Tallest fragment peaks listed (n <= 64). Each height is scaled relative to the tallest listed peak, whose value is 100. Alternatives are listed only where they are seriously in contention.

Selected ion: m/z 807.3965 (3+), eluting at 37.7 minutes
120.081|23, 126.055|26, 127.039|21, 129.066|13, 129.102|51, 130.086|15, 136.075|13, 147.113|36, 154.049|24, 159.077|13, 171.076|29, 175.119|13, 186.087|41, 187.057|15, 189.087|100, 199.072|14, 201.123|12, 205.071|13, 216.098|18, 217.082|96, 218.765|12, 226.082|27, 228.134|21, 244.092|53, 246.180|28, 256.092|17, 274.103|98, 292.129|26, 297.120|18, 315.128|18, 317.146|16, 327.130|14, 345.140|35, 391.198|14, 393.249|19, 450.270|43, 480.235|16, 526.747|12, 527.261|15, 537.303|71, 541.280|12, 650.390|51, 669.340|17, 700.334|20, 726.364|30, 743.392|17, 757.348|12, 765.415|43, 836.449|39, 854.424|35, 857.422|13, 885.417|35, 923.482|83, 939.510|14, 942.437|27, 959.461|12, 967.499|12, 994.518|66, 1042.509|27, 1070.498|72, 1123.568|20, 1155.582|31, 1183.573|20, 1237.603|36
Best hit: SEGAAQRGQGQINEASADISGFVK (99%)
Elemental formula: C100H162N32O38
Mass error: -2.1 ppm
Backbone bonds with an ion: 19 of 23
Precursor neutral mass: 2419.168 Da
Matched peaks: a_2 189.09, b_3 274.10, b_2 217.08, y_9 923.48, b_11 1070.50, y_5 537.30, y_10 994.52, int. NE 244.09, y_1-H2O 129.10, y_6 650.39, y_7 765.42, y_4 450.27, int. GQ 186.09, y_8 836.45, y_1 147.11, y_12 1237.60, b_4 345.14, b_9 885.42, a_12 1155.58, y_2 246.18, int. NE-H2O 226.08, b_10 942.44, int. SGF 292.13, imm F 120.08, int. IN 228.13, y_11 1123.57, b_12 1183.57, b_7 700.33, y_3 393.25, int. NEA-H2O 297.12, int. NE-CO 216.10, int. NEA 315.13, b_3-H2O 256.09, a_4 317.15, y_1-NH3 130.09, b_2-H2O 199.07, b_4-H2O 327.13, int. SGFV 391.20, int. GA 129.07, int. AS 159.08, a_9 857.42, int. IS 201.12, b_11-H2O 2+ 526.75

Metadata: Protein cleavage by trypsin. Instrument = Q Exactive; fragmentation = HCD.